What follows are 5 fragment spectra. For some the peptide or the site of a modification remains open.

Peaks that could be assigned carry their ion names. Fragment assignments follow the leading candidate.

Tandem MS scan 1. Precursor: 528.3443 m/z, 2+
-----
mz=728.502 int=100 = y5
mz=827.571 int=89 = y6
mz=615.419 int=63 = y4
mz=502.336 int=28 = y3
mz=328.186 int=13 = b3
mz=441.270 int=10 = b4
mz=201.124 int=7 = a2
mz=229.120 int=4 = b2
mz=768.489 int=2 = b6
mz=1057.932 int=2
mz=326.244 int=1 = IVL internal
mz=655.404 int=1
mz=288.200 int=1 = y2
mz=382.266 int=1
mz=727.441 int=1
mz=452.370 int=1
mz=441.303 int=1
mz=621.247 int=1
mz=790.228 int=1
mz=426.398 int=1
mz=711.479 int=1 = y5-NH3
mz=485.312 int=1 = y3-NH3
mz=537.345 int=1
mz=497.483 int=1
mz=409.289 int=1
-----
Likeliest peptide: DIVLLK[hydroxyisobutyryl]LR - 0.90
PTMs: hydroxyisobutyrylation on K6
Precursor mass error: -0.9 ppm
Observed mass: 1054.674 Da

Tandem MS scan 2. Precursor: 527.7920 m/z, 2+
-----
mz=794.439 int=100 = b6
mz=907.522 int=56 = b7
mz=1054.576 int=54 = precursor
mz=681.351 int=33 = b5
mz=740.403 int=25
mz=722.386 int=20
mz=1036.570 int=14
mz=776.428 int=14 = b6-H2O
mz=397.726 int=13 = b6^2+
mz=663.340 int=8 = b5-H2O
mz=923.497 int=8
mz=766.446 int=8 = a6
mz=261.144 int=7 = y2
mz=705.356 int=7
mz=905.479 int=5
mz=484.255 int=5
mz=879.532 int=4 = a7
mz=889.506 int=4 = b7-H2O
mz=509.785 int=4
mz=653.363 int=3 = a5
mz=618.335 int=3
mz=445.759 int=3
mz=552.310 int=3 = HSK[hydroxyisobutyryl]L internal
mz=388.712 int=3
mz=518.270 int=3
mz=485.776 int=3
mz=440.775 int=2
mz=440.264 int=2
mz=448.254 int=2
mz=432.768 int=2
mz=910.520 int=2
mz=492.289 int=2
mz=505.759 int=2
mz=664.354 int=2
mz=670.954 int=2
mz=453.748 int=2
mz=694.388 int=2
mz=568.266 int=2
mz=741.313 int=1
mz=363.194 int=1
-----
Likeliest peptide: IEHSK[hydroxyisobutyryl]LLE - 0.40
Observed mass: 1053.569 Da

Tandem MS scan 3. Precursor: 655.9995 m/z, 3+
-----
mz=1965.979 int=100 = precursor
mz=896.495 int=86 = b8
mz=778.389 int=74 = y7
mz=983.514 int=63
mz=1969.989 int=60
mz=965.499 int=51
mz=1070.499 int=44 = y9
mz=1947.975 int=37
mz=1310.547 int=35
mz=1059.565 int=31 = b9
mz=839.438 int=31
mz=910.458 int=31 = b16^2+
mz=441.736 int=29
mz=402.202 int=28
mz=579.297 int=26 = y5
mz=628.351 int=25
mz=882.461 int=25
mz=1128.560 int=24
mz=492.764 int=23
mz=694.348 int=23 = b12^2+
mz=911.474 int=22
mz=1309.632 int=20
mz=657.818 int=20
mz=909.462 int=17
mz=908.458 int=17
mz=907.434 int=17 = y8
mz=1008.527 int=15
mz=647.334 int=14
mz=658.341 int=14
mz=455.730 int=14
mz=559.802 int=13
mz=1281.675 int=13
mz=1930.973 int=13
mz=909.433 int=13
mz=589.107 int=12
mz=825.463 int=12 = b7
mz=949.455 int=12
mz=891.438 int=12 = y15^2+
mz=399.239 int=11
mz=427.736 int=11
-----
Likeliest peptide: ALFHAAK[hydroxyisobutyryl]AYEQAGMMLK - 0.40
Observed mass: 1964.977 Da

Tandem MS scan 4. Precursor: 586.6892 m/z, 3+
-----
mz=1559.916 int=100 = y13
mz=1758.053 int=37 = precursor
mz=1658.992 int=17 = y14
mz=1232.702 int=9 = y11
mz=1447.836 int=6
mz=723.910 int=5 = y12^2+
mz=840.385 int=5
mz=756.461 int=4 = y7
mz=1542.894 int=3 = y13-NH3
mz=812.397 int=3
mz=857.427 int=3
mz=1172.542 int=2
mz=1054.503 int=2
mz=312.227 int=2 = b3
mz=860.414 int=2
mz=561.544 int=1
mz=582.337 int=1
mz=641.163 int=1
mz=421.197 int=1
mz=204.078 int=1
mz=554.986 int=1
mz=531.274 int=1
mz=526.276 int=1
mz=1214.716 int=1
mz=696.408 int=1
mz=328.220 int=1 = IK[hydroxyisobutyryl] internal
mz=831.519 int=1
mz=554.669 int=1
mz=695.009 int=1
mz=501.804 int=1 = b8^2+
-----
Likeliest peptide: VVIK[hydroxyisobutyryl]SNFKPSLLAQK - 0.40
Observed mass: 1757.046 Da

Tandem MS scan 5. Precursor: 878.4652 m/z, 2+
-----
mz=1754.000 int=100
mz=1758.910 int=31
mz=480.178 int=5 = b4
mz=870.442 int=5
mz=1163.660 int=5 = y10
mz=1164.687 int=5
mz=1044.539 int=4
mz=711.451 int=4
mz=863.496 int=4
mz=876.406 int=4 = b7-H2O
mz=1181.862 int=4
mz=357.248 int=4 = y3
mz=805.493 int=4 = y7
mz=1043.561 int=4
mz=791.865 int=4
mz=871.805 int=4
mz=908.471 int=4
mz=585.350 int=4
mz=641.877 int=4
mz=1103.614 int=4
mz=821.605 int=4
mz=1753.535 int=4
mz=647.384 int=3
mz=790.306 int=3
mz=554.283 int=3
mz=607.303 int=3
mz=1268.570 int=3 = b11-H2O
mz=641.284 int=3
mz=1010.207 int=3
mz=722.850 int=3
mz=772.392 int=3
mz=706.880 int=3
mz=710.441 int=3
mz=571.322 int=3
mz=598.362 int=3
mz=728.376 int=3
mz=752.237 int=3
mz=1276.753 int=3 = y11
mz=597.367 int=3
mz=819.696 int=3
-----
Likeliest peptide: DSNYISK[hydroxyisobutyryl]GSTFLPLK - 0.40
Observed mass: 1754.916 Da

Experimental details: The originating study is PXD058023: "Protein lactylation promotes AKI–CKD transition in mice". The sample material stems from Mus musculus. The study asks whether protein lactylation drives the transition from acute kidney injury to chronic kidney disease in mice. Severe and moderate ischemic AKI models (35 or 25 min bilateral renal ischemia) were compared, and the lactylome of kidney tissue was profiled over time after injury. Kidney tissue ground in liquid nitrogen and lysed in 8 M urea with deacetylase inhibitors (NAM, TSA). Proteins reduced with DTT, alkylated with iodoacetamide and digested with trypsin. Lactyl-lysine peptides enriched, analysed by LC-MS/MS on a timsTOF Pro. Protease: trypsin. Data were collected on timsTOF Pro. Fragments with a clear isotope pattern were recalculated as singly charged ions.